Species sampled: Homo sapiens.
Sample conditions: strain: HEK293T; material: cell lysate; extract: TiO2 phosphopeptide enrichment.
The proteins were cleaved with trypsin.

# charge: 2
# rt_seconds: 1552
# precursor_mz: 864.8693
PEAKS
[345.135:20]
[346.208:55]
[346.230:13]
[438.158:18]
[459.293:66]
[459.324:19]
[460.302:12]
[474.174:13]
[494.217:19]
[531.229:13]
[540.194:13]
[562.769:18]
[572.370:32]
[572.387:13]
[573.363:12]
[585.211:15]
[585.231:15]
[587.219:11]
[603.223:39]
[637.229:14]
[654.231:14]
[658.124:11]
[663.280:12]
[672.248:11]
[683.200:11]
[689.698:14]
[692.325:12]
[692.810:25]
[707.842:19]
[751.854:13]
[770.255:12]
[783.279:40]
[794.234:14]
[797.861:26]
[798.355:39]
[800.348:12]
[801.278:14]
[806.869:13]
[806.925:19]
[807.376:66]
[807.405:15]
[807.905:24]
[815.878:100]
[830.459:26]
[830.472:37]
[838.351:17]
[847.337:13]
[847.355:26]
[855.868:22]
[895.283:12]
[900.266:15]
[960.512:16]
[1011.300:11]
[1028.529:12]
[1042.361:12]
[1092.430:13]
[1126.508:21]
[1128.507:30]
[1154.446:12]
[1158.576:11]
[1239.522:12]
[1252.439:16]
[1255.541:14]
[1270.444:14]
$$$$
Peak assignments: 346.208 is y3 | 459.293 is y4 | 474.174 is b4 | 572.370 is y5 | 585.211 is b5-H2O | 603.223 is b5 | 672.248 is b6-H3PO4 | 707.842 is y12-H3PO4++ | 800.348 is y13++ | 801.278 is b7-H3PO4 | 815.878 is parent-H3PO4++ | 830.459 is y7 | 855.868 is parent-H2O++ | 1011.300 is b8-NH3 | 1028.529 is y9-H3PO4 | 1126.508 is y9 | 1252.439 is b10-H2O | 1255.541 is y10 | 1270.444 is b10
Sequence: ESEQES(ph)EEEILAQK (prob. 99%)
PTMs: phosphorylation on S6 | Formula: C67H110N17O34P | Mass error: +5.9 ppm | Matched intensity: 38% | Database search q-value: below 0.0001 | Source protein: HIRA-interacting protein 3 (HIRIP3, Q9BW71) | Position in protein: 222-235 | Observed mass: 1727.724 Da